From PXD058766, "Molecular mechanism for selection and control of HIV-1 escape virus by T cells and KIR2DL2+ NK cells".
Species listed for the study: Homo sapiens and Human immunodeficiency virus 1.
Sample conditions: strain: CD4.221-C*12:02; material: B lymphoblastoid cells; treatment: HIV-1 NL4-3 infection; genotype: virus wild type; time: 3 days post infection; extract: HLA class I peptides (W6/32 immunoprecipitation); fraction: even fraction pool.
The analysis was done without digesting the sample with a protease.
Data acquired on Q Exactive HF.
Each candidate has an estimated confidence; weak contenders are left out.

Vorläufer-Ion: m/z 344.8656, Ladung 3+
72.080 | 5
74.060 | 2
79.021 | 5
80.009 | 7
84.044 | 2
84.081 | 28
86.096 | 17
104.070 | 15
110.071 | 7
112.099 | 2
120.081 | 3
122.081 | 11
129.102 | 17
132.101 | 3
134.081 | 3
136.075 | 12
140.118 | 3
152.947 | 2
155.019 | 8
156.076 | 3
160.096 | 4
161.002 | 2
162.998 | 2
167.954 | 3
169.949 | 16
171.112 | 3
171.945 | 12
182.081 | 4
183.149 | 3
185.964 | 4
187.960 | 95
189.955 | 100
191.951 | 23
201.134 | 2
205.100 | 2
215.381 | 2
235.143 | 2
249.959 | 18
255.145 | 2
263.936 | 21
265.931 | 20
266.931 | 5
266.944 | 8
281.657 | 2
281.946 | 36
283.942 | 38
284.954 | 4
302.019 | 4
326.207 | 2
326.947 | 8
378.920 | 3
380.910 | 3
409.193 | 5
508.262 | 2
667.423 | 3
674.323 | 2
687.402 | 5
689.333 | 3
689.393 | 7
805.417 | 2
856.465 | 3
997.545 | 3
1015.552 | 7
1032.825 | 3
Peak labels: y1 at 132.101, y7 at 805.417, imm(V) at 72.080, imm(T) at 74.060, imm(K-NH3) at 84.081, imm(L/I) at 86.096, imm(H) at 110.071, imm(Y) at 136.075
Top hit: KVYGKTSHL - moderate